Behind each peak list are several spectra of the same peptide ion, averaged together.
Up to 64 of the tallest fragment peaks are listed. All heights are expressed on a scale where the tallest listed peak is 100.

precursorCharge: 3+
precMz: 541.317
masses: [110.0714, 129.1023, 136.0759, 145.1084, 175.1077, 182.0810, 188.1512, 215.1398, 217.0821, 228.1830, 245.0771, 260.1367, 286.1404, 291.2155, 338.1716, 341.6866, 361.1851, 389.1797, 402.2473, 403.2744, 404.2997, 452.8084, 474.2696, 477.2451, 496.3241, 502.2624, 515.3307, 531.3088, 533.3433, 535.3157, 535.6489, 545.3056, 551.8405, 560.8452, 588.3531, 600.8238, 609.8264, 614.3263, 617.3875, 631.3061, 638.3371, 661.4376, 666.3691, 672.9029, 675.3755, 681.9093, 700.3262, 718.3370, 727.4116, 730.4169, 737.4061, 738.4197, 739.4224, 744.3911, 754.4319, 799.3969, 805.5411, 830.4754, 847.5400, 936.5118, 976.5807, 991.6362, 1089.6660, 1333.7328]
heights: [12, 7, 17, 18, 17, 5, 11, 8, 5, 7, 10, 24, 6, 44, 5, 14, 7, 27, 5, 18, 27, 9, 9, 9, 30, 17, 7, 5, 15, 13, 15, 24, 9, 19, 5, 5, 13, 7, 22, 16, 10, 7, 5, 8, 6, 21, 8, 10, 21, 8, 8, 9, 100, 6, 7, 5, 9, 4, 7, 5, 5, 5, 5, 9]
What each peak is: y1 291.2155, y2 404.2997, y3 533.3433, y4 805.5411, y4 2+ 403.2744, y5 2+ 452.8084, y6 991.6362, y6 2+ 496.3241, y7 2+ 560.8452, y8 2+ 617.3875, y9 2+ 681.9093, b1 260.1367, b2 389.1797, b3 502.2624, b4 631.3061, b5 718.3370, b7 2+ 545.3056, b8 2+ 609.8264, b9 2+ 666.3691, y3-H2O 515.3307, y7-H2O 2+ 551.8405, y9-H2O 2+ 672.9029, b5-H2O 700.3262, b6-H2O 799.3969, b8-H2O 2+ 600.8238, a2 361.1851, a3 474.2696, prec-H2O 3+ 535.3157, int(ES) 217.0821, int(K(itraq4)E) 402.2473, int(ESVK(itraq4)) 588.3531, tag ion 145.1084, prec-H2O 3+ M+1 535.6489
Proposed sequence: (itraq4)-DEIESVK(itraq4)ELK(itraq4)
Posterior probability: 99%
Mods: an iTRAQ 4-plex tag on the N-terminus, an iTRAQ 4-plex tag on K7 and an iTRAQ 4-plex tag on K10 | Chemical formula: C63[13C]9H124N15[15N]3O23 | Calculated mass: 1620.9300 Da | Share of listed intensity explained: 57% | Order taken from the database: none

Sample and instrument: The sample comes from Plasmodium falciparum. The fragments were produced by HCD.